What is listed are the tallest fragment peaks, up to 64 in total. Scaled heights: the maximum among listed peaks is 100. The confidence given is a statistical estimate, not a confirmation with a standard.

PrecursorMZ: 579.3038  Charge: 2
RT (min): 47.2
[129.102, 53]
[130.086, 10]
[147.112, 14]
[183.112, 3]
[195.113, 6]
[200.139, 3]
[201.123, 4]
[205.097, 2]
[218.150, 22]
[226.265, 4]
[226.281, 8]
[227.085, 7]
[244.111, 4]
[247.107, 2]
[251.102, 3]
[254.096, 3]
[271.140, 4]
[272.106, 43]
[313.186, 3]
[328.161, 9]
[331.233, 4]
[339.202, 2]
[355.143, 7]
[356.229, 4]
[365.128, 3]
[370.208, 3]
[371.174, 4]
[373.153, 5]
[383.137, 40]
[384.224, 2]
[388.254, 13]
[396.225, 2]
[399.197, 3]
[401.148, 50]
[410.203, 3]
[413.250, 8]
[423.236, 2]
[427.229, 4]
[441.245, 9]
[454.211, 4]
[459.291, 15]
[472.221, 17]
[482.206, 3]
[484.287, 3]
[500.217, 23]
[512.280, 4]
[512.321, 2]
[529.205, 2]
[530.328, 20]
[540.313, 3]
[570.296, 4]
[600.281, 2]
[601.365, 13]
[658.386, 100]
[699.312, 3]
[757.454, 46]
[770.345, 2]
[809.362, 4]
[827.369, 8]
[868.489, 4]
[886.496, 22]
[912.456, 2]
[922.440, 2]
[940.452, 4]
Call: C[+39.9949]KEVGAAAGIAK, probability 75%
Assignments: 129.102 (y1-18); 130.086 (y1-17); 147.112 (y1); 200.139 (y2-18); 201.123 (y2-17); 218.150 (y2); 244.111 (a2); 254.096 (b2-18); 271.140 (internal GAAA); 272.106 (b2); 313.186 (internal AAGI); 331.233 (y3); 373.153 (a3); 383.137 (b3-18); 388.254 (y4); 401.148 (b3); 459.291 (y5); 472.221 (a4); 482.206 (b4-18); 500.217 (b4); 530.328 (y6); 570.296 (precursor-18^2+); 601.365 (y7); 658.386 (y8); 699.312 (b7); 757.454 (y9); 770.345 (b8); 809.362 (b9-18); 827.369 (b9); 868.489 (y10-18); 886.496 (y10); 912.456 (a10); 922.440 (b10-18); 940.452 (b10)

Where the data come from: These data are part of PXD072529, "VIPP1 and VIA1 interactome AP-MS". Organisms in this study: Synechocystis sp. PCC 6803 and Chlamydomonas reinhardtii. The sample: extract: co-immunoprecipitation eluate, in-gel trypsin digest. enzyme=trypsin. Peptides were fragmented with HCD.